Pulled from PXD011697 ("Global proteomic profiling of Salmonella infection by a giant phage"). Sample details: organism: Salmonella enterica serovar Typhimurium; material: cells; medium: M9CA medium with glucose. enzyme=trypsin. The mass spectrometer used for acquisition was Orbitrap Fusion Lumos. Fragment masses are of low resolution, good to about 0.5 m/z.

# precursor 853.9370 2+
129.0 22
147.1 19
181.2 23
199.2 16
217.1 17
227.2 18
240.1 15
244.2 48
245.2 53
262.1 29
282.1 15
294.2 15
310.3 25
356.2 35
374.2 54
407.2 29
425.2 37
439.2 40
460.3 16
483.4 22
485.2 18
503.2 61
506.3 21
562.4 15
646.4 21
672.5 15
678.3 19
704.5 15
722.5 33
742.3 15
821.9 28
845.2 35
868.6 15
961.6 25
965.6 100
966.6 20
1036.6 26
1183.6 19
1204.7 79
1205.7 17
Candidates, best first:
1. M(+15.99)PEEPAAPPVIVSEPK	0.99
Chemical formula: C76H123N17O25S
Theoretical neutral mass: 1705.8597 Da
Mass error: -0.1 ppm
Share of listed intensity explained: 62%
Bonds covered: 10 of 15
Order not fixed by the main ion series: M1-P2, P5-A6, P9-V10, I11-V12, S13-E14
Ion assignments:
129.0 22 <y(1)-H2O>
147.1 19 <y(1)>
181.2 23 <unknown>
199.2 16 <unknown>
217.1 17 <a(2)>
227.2 18 <y(2)-NH3 or b(2)-H2O>
240.1 15 <unknown>
244.2 48 <y(2)>
245.2 53 <b(2)>
262.1 29 <unknown>
282.1 15 <unknown>
294.2 15 <unknown>
310.3 25 <unknown>
356.2 35 <b(3)-H2O>
374.2 54 <b(3)>
407.2 29 <unknown>
425.2 37 <unknown>
439.2 40 <unknown>
460.3 16 <y(4)>
483.4 22 <y(9)(2+)>
485.2 18 <b(4)-H2O>
503.2 61 <b(4)>
506.3 21 <unknown>
562.4 15 <unknown>
646.4 21 <unknown>
672.5 15 <y(6)>
678.3 19 <unknown>
704.5 15 <unknown>
722.5 33 <unknown>
742.3 15 <b(7)>
821.9 28 <unknown>
845.2 35 <precursor-H2O(2+)>
868.6 15 <y(8)>
961.6 25 <unknown>
965.6 100 <y(9)>
966.6 20 <y(9) 13C>
1036.6 26 <y(10)>
1183.6 19 <unknown>
1204.7 79 <y(12)>
1205.7 17 <y(12) 13C>